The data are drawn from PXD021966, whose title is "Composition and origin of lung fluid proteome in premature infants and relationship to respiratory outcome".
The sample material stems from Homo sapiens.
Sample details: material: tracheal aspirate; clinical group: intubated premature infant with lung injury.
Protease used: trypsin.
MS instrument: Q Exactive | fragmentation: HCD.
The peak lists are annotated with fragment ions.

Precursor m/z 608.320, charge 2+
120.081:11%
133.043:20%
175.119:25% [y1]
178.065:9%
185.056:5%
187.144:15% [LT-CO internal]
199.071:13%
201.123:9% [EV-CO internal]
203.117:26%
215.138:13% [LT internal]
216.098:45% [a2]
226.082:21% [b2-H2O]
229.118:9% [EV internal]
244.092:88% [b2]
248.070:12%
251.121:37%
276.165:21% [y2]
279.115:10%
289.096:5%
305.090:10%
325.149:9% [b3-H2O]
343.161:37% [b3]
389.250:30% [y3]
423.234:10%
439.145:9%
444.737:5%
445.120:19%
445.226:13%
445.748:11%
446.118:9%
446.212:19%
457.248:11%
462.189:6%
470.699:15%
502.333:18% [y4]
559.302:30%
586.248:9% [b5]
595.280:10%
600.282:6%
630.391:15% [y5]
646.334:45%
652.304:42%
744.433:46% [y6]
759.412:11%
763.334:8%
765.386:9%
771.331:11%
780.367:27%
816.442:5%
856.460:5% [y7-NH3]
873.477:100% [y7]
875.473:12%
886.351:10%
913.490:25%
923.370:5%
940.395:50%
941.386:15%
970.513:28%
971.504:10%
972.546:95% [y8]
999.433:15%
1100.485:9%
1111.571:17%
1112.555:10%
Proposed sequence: NEVENQILTR - 0.99
Theoretical neutral mass: 1214.6255 Da
Explained intensity: 47%
Bond coverage: 8 of 9
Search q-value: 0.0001
Observed mass: 1214.625 Da
Order not fixed by the main ion series: N1-E2